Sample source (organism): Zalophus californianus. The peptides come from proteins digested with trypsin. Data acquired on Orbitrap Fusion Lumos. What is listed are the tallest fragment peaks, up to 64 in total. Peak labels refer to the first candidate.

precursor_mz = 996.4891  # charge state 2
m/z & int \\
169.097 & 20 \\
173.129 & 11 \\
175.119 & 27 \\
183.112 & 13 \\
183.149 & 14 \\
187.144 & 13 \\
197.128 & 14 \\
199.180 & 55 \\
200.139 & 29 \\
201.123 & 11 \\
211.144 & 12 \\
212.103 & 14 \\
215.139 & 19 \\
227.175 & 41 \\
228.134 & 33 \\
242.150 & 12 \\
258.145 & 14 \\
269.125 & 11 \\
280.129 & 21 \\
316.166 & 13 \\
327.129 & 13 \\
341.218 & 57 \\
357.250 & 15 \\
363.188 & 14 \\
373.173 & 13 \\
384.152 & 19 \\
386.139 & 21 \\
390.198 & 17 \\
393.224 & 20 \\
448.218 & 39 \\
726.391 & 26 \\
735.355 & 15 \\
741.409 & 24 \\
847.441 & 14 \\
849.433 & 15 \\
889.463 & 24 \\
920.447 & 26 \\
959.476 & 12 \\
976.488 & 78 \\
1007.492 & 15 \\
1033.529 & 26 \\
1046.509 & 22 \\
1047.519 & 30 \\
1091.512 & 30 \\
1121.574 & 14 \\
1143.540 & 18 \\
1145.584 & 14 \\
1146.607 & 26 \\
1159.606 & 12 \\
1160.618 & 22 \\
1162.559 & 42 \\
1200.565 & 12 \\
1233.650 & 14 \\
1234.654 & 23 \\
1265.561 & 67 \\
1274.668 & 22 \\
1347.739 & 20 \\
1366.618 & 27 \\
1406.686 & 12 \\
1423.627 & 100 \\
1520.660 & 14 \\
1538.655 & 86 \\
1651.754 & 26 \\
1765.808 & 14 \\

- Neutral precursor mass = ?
  That works out to 1990.964 Da: (m/z − 1.00728) × 2.

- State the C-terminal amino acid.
  Residue: arginine (R).

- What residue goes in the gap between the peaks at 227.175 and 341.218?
  The observed gap, 114.043, agrees with the residue mass of asparagine (N), 114.043.

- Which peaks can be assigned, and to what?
  175.119 y1, 393.224 y3, 726.391 y6, 889.463 y7, 976.488 y8, 1091.512 y9, 1162.559 y10, 1265.561 y11, 1366.618 y12, 1423.627 y13, 1538.655 y14, 1651.754 y15, 1765.808 y16, 227.175 b2, 341.218 b3, 959.476 y8-17, 1520.660 y14-18, 199.180 a2, 200.139 int. LN-28, 228.134 int. LN

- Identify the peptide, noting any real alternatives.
  * LLNLDGTCADSYSFVFAR 0.90